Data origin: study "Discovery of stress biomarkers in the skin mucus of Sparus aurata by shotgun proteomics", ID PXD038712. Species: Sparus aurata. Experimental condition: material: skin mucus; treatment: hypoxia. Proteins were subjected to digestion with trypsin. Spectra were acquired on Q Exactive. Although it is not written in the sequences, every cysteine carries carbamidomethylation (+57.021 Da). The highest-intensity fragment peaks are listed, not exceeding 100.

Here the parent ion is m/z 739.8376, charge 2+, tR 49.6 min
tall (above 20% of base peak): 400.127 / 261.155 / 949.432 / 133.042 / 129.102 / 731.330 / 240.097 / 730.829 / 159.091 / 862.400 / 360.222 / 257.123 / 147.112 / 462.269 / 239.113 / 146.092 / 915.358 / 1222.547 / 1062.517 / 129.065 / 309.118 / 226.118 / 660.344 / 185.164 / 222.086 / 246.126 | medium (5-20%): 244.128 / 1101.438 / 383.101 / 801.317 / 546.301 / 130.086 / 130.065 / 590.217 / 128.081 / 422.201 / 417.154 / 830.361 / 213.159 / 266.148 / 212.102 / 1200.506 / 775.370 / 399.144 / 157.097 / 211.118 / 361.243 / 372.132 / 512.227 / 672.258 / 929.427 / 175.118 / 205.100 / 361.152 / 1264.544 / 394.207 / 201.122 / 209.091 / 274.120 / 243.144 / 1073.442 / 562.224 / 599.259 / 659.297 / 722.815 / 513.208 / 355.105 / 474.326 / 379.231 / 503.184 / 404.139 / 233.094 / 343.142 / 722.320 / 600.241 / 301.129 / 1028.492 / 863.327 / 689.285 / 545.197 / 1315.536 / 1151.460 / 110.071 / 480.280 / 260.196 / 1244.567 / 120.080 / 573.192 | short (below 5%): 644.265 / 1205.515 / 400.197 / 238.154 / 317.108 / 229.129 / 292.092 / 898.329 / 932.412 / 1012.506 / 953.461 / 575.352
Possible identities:
1. QQCLSSDNWVNK | 99%
PTMs: only the fixed ones
Formula: C61H95N19O22S
Mass error: -0.9 ppm
Intensity explained: 66%
Bond coverage: 10 of 11
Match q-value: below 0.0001
Protein match: START domain-containing protein 10 (stard14, A0A671UNT3)
Protein's organism: Sparus aurata
Measured neutral mass: 1477.661 Da
Order not fixed by the main ion series: none
Labelled peaks:
y1: 147.11
y2: 261.16
y3: 360.22
y4: 546.30
y5: 660.34
y6: 775.37
y7: 862.40
y8: 949.43
y9: 1062.52
y10: 1222.55
b2: 257.12
b3: 417.15
y1-H2O: 129.10
y1-NH3: 130.09
y2-H2O: 243.14
y2-NH3: 244.13
y8-NH3: 932.41
y10-NH3: 1205.52
b2-H2O: 239.11
b2-NH3: 240.10
b3-H2O: 399.14
b3-NH3: 400.13
b4-H2O: 512.23
b4-NH3: 513.21
b5-H2O: 599.26
b5-NH3: 600.24
b7-H2O: 801.32
b8-H2O: 915.36
b9-H2O: 1101.44
b10-H2O: 1200.51
b11-NH3: 1315.54
a2: 229.13
precursor-H2O(2+): 730.83
int(LS): 201.12
int(CL-CO): 246.13
int(CL): 274.12
int(NW): 301.13
int(SDN): 317.11
int(CLS-H2O): 343.14
int(CLS): 361.15
int(NWV): 400.20
int(SSDN): 404.14
int(SDNW): 503.18
imm. C(cam): 133.04
imm. W: 159.09
precursor-H2O(2+) M+1: 731.33